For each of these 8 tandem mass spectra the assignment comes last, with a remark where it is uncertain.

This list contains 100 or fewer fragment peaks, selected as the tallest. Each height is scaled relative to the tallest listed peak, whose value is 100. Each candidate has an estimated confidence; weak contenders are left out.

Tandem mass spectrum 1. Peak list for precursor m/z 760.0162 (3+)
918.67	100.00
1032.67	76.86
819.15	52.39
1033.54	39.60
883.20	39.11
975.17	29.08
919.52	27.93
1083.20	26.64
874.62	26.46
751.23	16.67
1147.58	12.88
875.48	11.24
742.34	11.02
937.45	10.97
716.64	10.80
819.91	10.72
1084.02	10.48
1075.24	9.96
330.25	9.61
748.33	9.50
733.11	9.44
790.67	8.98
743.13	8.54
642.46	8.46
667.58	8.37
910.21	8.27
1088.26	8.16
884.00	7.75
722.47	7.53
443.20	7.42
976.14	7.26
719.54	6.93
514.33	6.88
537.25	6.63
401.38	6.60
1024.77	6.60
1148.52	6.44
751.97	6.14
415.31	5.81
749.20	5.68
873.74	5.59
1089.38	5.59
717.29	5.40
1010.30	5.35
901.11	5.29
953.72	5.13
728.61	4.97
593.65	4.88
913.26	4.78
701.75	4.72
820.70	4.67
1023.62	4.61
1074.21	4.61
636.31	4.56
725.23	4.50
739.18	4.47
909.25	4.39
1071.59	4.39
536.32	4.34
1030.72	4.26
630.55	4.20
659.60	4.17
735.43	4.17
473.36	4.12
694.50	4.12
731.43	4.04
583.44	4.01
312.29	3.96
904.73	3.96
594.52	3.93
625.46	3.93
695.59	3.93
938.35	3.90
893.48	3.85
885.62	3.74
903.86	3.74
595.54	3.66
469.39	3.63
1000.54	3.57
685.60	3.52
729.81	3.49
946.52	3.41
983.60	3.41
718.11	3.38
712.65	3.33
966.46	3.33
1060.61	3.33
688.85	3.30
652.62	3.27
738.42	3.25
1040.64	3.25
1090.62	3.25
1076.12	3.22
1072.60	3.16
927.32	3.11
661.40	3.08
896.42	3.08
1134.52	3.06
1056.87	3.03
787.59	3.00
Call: ITDIAQGFVM[Oxidation]N[Deamidated]GENVEDHSGK
Posterior probability: 95%
Mods: oxidation on M10 and deamidation on N11
Intensity explained: 41%
Bond coverage: 9 of 20
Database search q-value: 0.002
Precursor neutral mass: 2277.027 Da
Residues the ladder does not order: F8-V9, M10-N11, G12-K21
Ions assigned: b3 330.25 | b5 514.33 | b6 642.46 | y12++ 667.58 | y13++ or y20-H2O+++ 716.64 | y14++ 790.67 | y15++ 819.15 | y16++ 883.20 | y17++ 918.67 | y18++ 975.17 | y19++ 1032.67 | y10 1071.59 | y10 isotope 1072.60 | y20++ 1083.20

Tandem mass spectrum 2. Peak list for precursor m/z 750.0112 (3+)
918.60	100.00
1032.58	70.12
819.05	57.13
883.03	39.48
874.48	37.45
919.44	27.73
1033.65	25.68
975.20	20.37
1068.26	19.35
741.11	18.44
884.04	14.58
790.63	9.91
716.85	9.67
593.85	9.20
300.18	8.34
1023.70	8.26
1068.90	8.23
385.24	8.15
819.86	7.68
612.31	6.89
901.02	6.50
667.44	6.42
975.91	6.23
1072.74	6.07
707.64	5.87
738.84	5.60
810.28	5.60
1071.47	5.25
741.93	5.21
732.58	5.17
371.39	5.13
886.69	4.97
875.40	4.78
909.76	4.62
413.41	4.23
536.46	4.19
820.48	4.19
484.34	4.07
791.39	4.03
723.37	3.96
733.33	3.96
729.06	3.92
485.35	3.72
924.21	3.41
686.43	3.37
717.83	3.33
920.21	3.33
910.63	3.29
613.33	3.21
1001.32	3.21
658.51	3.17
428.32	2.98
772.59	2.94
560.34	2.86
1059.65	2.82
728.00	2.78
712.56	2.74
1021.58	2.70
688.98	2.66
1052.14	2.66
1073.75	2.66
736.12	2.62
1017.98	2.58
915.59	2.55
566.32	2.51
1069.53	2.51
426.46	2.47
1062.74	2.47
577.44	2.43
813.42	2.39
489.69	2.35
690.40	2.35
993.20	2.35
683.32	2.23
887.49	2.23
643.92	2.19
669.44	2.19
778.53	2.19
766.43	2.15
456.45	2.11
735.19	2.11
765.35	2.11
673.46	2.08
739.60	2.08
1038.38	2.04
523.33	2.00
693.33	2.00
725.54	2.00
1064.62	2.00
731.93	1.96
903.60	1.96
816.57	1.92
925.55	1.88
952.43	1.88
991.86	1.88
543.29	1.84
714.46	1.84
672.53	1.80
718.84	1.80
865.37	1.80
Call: IADIAQGFVM[Oxidation]N[Deamidated]GENVEDHSGK
Posterior probability: 80%
Runners-up: IADIAQGFVM[Oxidation]NGEN[Deamidated]VEDHSGK (confidence 5%)
Positional isomers that this scan does not fully resolve.
Precursor neutral mass: 2247.012 Da
Ions assigned (top candidate): b3 300.18 | a4 385.24 | y4 428.32 | b5 484.34 | y11++ 593.85 | b6 612.31 | b6 isotope 613.33 | b7 669.44 | y13++ 716.85 | y14++ 790.63 | y15++ 819.05 | y16++ 883.03 | b9 915.59 | y17++ 918.60 | y18++ 975.20 | y19++ 1032.58 | y20++ 1068.26 | y10 1071.47

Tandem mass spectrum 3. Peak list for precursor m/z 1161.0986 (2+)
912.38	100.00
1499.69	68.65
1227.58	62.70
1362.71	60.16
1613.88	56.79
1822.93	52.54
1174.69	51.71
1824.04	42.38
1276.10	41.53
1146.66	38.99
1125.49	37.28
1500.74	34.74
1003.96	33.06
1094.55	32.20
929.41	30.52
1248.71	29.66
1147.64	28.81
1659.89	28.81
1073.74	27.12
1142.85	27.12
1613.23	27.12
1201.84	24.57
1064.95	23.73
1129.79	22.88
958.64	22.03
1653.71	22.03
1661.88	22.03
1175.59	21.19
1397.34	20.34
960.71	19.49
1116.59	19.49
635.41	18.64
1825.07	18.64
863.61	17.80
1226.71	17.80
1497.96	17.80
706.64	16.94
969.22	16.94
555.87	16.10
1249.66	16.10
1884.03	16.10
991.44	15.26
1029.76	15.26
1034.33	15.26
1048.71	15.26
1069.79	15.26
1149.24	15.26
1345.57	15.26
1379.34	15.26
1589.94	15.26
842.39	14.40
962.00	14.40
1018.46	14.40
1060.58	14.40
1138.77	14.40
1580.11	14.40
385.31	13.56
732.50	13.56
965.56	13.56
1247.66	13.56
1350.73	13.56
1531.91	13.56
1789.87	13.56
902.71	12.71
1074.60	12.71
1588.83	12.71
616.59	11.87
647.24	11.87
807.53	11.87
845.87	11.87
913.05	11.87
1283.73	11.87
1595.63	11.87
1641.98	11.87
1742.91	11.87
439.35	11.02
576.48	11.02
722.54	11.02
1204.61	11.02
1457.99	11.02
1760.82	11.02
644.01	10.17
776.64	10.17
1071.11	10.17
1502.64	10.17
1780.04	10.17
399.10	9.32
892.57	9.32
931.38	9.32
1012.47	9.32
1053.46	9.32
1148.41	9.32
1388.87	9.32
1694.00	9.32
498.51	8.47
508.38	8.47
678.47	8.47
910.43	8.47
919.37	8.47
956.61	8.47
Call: DVVALPILHDTPGEMAQATDVK with an M+1 precursor
Posterior probability: 99%
Mods: none
Intensity explained: 36%
Bond coverage: 9 of 21
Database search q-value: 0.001
Precursor neutral mass: 2320.183 Da (M+1 peak)
Residues the ladder does not order: D1-V3, P6-L8, P12-M15, Q17-K22
Ions assigned: b4 385.31 | y7 732.50 | y8 or y16++ 863.61 | y17++ 912.38 | b9 958.64 | y19++ 1003.96 | b10 1073.74 | b10 isotope 1074.60 | y11 1146.66 | y11 isotope 1147.64 | b11 1174.69 | b11 isotope 1175.59 | y12 1247.66 | y13 1362.71 | y14 1499.69 | y14 isotope 1500.74 | b15 1588.83 | b15 isotope 1589.94 | b16-H2O 1641.98 | b16 1659.89 | y17 1822.93 | y17 isotope 1824.04

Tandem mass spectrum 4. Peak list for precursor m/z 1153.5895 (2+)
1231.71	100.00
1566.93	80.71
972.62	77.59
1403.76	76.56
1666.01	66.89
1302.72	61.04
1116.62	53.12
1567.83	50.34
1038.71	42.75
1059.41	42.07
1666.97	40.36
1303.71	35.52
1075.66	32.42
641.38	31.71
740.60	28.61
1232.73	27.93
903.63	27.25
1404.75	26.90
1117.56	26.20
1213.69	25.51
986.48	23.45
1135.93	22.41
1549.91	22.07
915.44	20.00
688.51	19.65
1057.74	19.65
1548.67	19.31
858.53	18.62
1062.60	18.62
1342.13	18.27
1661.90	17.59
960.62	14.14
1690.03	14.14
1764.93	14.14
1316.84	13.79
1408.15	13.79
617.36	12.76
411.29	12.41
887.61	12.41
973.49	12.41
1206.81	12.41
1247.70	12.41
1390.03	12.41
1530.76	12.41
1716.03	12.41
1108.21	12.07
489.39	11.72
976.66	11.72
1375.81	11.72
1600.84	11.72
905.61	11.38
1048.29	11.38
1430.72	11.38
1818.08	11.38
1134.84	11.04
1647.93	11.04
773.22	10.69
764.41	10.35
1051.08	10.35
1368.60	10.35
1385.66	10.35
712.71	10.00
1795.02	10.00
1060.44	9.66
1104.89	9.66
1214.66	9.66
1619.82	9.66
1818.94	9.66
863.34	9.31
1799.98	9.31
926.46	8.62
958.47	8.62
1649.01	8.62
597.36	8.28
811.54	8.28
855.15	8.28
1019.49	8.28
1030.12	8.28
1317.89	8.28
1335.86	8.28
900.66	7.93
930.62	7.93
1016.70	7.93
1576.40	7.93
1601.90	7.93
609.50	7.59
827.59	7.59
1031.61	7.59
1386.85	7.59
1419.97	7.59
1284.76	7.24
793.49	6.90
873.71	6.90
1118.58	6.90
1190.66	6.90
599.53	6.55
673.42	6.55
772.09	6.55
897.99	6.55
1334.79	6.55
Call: VMPTLVVYTAN[Deamidated]GSGGGLAQNDIK
Posterior probability: 99%
Mods: deamidation on N11
Intensity explained: 66%
Bond coverage: 15 of 22
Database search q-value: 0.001
Precursor neutral mass: 2305.164 Da
Residues the ladder does not order: V1-M2, P3-L5, G16-L17, N20-K23
Ions assigned: b4-H2O 411.29 | y4 489.39 | y5-H2O 599.53 | y5 617.36 | b6 641.38 | y6 688.51 | b7 740.60 | y8 858.53 | b8 903.63 | y9 915.44 | y19-H2O++ 930.62 | y10 972.62 | y10 isotope 973.49 | a9 976.66 | y21++ 1038.71 | b10-H2O 1057.74 | b10 1075.66 | y12 1116.62 | y12 isotope 1117.56 | b11 1190.66 | y13-H2O 1213.69 | y13 1231.71 | y13 isotope 1232.73 | b12 1247.70 | y14-H2O 1284.76 | y14 1302.72 | y14 isotope 1303.71 | b13-H2O 1316.84 | b13-H2O isotope 1317.89 | b13 1334.79 | y15 1403.76 | y15 isotope 1404.75 | b15-H2O 1430.72 | y16 1566.93 | y16 isotope 1567.83 | b17-H2O 1600.84 | a18 1661.90 | y17 1666.01 | y17 isotope 1666.97 | b18 1690.03 | y18 1764.93 | b19-H2O 1799.98 | b19 1818.08 | b19 isotope 1818.94

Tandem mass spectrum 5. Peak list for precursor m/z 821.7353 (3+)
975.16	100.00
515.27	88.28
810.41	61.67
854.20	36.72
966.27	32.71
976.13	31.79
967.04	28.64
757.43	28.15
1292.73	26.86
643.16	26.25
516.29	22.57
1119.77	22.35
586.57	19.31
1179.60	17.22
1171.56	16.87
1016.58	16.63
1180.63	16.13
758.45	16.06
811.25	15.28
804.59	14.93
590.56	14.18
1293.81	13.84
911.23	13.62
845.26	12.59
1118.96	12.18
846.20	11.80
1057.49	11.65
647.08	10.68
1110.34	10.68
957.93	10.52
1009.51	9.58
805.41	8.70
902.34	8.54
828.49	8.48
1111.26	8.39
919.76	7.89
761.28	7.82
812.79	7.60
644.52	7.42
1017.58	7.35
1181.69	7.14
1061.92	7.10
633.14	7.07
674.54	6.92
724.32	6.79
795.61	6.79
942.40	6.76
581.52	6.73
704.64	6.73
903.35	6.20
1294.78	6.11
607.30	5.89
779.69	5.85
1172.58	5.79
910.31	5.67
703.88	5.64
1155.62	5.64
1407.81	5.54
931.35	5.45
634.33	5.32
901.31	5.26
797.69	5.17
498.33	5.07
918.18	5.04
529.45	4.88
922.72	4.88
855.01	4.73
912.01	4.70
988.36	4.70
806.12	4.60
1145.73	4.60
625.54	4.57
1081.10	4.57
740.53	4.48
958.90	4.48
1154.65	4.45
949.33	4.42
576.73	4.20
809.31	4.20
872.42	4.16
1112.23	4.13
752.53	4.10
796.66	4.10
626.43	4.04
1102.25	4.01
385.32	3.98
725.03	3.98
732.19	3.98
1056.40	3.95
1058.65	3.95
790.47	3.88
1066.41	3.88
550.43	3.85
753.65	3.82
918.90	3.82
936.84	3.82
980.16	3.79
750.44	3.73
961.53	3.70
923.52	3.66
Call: LIDFLREEYINN[Deamidated]NANQPNER
Posterior probability: 75%
Runners-up: LIDFLREEYIN[Deamidated]NNANQPNER (confidence 20%)
Positional isomers that this scan does not fully resolve.
Precursor neutral mass: 2462.184 Da
Ions assigned (top candidate): y4 515.27 | y4 isotope 516.29 | y10++ 586.57 | b9++ 590.56 | y11++ or y5 643.16 | b10++ 647.08 | b11++ 703.88 | y12++ 724.32 | y6 757.43 | y7-H2O 810.41 | y7-H2O isotope 811.25 | y7 828.49 | b14++ 854.20 | b15++ 911.23 | y8 942.40 | b16-H2O++ 966.27 | b16++ 975.16 | b8 1016.58 | b8 isotope 1017.58 | y9 1057.49 | y9 isotope 1058.65 | y18++ 1118.96 | y10 1171.56 | y10 isotope 1172.58 | b9 1179.60 | b9 isotope 1180.63 | b10 1292.73 | b10 isotope 1293.81

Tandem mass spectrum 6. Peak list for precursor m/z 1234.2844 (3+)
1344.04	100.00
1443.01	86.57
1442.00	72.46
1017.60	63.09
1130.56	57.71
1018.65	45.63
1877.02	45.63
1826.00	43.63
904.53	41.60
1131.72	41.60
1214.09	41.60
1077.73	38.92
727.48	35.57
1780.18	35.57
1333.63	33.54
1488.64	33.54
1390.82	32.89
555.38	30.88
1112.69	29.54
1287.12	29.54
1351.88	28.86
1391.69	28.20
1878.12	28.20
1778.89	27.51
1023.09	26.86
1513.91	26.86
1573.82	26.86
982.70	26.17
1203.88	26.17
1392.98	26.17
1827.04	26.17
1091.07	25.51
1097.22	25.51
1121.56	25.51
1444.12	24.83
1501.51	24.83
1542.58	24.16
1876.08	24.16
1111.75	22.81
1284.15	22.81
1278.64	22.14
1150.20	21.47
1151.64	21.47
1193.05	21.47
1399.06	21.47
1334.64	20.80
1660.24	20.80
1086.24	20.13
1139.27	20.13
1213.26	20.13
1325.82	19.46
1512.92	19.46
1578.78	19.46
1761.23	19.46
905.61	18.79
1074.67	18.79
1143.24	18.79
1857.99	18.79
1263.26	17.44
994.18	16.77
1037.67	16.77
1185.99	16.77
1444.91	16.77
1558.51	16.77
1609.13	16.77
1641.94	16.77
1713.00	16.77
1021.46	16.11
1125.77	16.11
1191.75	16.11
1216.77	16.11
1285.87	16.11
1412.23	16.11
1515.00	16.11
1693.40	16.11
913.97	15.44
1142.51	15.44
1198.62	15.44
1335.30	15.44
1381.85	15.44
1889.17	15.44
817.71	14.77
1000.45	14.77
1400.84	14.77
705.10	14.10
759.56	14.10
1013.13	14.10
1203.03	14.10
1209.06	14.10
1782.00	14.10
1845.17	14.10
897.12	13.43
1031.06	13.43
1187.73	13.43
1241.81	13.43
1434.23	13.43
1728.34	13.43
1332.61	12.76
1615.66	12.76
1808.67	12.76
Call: VRDLAGN[Deamidated]GVVESSNNQAIDTM[Oxidation]APTLIISDDNVGAVK
Posterior probability: 85%
Mods: deamidation on N7 and oxidation on M21
Intensity explained: 34%
Bond coverage: 15 of 35
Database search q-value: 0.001
Precursor neutral mass: 3699.831 Da
Residues the ladder does not order: V1-A5, G6-N7, G8-V10, S13-N14, Q16-A17, D19-M21, P23-I26, D29-A34, V35-K36
Ions assigned: b5 555.38 | b7 727.48 | y9 904.53 | y9 isotope 905.61 | b10 982.70 | y10 1017.60 | y10 isotope 1018.65 | b11 1111.75 | y11-H2O 1112.69 | b22-H2O++ 1121.56 | y11 or b22++ 1130.56 | y22++ 1151.64 | b12 1198.62 | y14 1442.00 | b28++ 1443.01 | y15 1512.92 | b15 1513.91 | b15 isotope 1515.00 | y31++ 1573.82 | b16 or y16-H2O 1641.94 | b17 1713.00 | b34++ 1728.34 | b18 1826.00 | b18 isotope 1827.04 | y18 1876.08

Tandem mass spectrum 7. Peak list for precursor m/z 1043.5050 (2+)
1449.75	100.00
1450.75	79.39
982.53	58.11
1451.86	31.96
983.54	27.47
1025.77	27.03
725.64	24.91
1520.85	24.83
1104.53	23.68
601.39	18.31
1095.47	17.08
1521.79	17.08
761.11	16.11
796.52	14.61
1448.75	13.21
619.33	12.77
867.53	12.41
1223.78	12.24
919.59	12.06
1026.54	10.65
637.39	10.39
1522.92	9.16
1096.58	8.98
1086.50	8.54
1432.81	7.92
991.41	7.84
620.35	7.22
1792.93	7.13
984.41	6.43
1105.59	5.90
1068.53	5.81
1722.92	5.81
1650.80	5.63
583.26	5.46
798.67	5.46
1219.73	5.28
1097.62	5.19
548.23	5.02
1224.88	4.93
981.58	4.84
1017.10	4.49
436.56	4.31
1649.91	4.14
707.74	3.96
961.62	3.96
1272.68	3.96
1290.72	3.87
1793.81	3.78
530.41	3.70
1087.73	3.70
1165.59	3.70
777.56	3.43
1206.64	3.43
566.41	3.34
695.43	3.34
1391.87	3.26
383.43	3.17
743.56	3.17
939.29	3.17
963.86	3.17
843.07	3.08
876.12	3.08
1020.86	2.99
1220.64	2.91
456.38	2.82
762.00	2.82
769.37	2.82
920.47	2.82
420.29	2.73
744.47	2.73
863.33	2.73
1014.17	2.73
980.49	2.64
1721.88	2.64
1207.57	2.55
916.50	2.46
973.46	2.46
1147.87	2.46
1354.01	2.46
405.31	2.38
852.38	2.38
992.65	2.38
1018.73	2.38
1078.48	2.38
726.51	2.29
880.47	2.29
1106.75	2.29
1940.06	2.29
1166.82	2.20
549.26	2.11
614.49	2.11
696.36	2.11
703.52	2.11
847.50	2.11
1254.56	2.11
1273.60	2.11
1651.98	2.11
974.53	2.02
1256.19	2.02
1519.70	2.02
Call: TFSTEAPEQIN[Deamidated]ATTSAAAFK
Posterior probability: 99%
Mods: deamidation on N11
Intensity explained: 66%
Bond coverage: 15 of 19
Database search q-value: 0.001
Precursor neutral mass: 2084.995 Da
Residues the ladder does not order: T1-F2, P7-E8, T14-A16
Ions assigned: b5 566.41 | b6-H2O 619.33 | b6 637.39 | y7 695.43 | y14++ 725.64 | y15++ 761.11 | y8 796.52 | y9 867.53 | y17++ 876.12 | y18++ 919.59 | b9-H2O 973.46 | y10 982.53 | y10 isotope 983.54 | b9 991.41 | b10-H2O 1086.50 | y11 1095.47 | y11 isotope 1096.58 | b10 1104.53 | b10 isotope 1105.59 | y12-NH3 1206.64 | y12-NH3 isotope 1207.57 | b11 1219.73 | b11 isotope 1220.64 | y12 1223.78 | y12 isotope 1224.88 | b12-H2O 1272.68 | b12 1290.72 | y14-NH3 1432.81 | y14 1449.75 | y14 isotope 1450.75 | y15 1520.85 | y15 isotope 1521.79 | y16 1649.91 | b16 1650.80 | b16 isotope 1651.98 | b17 1721.88 | b18 1792.93 | b18 isotope 1793.81 | b19 1940.06

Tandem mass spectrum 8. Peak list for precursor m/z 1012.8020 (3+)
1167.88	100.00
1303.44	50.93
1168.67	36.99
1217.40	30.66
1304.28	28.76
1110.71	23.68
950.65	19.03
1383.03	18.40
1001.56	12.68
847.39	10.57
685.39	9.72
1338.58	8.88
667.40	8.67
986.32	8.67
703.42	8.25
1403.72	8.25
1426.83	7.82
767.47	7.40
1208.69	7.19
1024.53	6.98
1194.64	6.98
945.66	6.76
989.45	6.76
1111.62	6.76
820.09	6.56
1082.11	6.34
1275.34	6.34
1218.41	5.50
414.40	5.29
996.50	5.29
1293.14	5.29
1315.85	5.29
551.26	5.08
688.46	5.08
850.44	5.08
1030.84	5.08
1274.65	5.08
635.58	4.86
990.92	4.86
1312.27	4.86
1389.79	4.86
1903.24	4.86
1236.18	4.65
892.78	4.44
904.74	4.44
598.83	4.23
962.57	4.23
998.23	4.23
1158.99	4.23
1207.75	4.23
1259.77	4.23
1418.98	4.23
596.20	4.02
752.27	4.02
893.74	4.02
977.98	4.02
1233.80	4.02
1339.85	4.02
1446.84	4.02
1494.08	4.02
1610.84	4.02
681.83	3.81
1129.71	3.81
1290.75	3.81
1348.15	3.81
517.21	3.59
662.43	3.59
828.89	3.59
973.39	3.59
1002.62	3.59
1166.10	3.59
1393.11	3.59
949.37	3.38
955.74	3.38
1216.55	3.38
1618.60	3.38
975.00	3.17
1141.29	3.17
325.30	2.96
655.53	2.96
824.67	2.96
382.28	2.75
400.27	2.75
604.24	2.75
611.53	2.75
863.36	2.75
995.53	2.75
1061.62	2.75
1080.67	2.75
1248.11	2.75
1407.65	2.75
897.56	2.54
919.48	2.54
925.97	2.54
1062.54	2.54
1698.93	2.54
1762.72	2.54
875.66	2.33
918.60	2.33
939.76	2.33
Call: SVSSAGDVNGDGLDDLIVGAYQADPDN[Deamidated]KDK
Posterior probability: 50%
Runners-up: SVSSAGDVNGDGLDDLIVGAYQ[Deamidated]ADPDNKDK (confidence 20%)
Positional isomers that this scan does not fully resolve.
Precursor neutral mass: 3035.384 Da
Ions assigned (top candidate): b7 604.24 | b8-H2O 685.39 | b8 703.42 | y15++ 824.67 | y17++ 939.76 | b11 989.45 | y19++ 1024.53 | y20++ 1082.11 | y21++ 1110.71 | y22++ 1167.88 | y10 1194.64 | y23++ 1217.40 | y25++ 1303.44 | y26++ 1338.58 | b15 1389.79 | y13-H2O 1403.72

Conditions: Species in the dataset: Bathymodiolus thermophilus and Bathymodiolus azoricus. Sample conditions: material: gill tissue. The protease here was trypsin. Fragment tolerance: 0.5 m/z.